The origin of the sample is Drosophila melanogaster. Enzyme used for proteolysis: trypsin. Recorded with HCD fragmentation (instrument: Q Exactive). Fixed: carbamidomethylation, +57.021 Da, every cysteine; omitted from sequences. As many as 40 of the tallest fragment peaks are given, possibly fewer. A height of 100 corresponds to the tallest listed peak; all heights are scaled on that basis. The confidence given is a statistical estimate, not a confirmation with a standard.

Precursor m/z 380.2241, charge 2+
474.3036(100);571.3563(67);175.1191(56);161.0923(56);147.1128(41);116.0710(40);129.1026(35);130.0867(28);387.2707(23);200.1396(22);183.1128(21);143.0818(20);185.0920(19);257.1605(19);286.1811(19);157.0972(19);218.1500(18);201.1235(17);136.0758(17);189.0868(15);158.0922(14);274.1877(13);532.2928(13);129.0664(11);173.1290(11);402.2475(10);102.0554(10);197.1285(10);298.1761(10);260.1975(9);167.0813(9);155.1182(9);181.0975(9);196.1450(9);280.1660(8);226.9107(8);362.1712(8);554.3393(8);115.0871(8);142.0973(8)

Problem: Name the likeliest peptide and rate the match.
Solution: TSPSIVR
Probability: 90%
Runners-up: none in contention

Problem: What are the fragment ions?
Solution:
mz,ion
175.1191,y1
274.1877,y2
387.2707,y3
474.3036,y4
571.3563,y5
286.1811,y5++
189.0868,b2
158.0922,y1-NH3
257.1605,y2-NH3
161.0923,a2
157.0972,internal-SP-CO
167.0813,internal-SP-H2O
173.1290,internal-SI-CO
183.1128,internal-SI-H2O
185.0920,internal-SP
201.1235,internal-SI
280.1660,internal-PSI-H2O
298.1761,internal-PSI

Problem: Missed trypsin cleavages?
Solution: No site was missed.

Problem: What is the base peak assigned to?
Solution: The ion observed at m/z 474.3036 is y4. It represents the last 4 residues (SIVR), charge 1+.

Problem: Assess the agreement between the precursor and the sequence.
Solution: Since the calculated m/z is 380.2216, the error works out to +6.6 ppm.

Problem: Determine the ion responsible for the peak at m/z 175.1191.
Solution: Peak m/z 175.1191 -> y1: the last residue (R), charge 1+.